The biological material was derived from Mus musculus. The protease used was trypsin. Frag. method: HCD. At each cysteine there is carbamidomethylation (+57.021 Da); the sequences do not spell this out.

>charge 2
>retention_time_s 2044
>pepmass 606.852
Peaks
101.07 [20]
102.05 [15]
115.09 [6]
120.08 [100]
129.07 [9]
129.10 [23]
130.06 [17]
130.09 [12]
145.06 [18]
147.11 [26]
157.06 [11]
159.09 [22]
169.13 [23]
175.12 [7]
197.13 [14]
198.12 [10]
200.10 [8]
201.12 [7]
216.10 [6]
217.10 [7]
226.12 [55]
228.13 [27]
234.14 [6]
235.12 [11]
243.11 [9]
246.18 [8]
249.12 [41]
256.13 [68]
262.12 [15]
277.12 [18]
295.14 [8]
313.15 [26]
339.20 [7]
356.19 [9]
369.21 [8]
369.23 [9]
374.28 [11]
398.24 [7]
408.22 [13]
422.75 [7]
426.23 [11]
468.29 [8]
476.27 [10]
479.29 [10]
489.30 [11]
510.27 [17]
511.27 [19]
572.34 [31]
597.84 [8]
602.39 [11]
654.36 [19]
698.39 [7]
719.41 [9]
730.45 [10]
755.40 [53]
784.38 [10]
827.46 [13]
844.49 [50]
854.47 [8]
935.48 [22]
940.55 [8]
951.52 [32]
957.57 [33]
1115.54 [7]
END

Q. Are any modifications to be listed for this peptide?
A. Yes. To report: formylation on the N-terminus.

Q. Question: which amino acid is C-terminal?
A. Residue: lysine (K).

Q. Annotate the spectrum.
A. y1 at 147.11 | y2 at 246.18 | y3 at 374.28 | y4 at 489.30 | y5 at 602.39 | y6 at 730.45 | y7 at 844.49 | y7++ at 422.75 | y8 at 957.57 | y8++ at 479.29 | b1 at 157.06 | b2 at 256.13 | b3 at 369.21 | y1-H2O at 129.10 | y1-NH3 at 130.09 | y7-NH3 at 827.46 | y8-NH3 at 940.55 | a1 at 129.07 | a2 at 228.13 | p-H2O++ at 597.84 | internal LNQ at 356.19 | Imm-Q at 101.07

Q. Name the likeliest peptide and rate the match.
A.
- [Formyl]-QVLNQIDKVK (probable)